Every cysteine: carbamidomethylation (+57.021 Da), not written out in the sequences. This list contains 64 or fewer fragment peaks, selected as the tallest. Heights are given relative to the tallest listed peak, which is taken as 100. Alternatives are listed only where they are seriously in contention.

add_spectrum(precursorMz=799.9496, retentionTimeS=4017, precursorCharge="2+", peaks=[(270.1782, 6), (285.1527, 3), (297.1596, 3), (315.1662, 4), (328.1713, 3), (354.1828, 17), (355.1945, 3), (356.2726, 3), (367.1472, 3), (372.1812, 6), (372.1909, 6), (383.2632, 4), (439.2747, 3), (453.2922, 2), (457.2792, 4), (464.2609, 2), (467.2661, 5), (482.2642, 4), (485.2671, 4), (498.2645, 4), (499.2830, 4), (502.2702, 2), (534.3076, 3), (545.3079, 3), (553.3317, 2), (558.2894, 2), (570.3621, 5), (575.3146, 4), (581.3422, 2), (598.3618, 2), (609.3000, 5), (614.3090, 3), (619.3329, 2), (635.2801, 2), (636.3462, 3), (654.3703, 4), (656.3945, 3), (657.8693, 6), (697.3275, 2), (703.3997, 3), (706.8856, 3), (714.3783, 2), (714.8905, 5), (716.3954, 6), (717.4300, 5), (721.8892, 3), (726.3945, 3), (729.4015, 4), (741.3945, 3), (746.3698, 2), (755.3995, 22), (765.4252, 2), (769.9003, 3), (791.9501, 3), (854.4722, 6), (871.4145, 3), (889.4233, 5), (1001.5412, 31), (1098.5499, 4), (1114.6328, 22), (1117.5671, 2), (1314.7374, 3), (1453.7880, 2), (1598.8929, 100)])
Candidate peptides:
  AVNSLLFVTHQLEK: confident, 99%
Mods: none
Chemical formula: C73H119N19O21
Precursor mass error: +1.2 ppm
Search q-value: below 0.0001
Protein: Antitoxin SocA-like Panacea domain-containing protein (Fjoh_3615, A5FDU0)
Species: Flavobacterium johnsoniae
Measured neutral mass: 1597.885 Da
Labelled peaks: b3+ (285.1527) | internal NSL (315.1662) | b4-H2O+ (354.1828) | b4+ (372.1909) | b5-H2O+ (467.2661) | b5+ (485.2671) | y4-H2O+ (499.2830) | a6+ (570.3621) | b6+ (598.3618) | y5-H2O+ (636.3462) | y11++ (657.8693) | y12++ (714.8905) | y6+ (755.3995) | y7+ (854.4722) | y8+ (1001.5412) | y9+ (1114.6328) | y11+ (1314.7374) | precursor+ (1598.8929)

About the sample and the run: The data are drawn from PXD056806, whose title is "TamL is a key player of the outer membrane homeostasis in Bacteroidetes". The sample analysed here came from Flavobacterium johnsoniae. Experimental condition: medium: CYE medium. Proteins were proteolysed with trypsin. MS used: timsTOF Pro.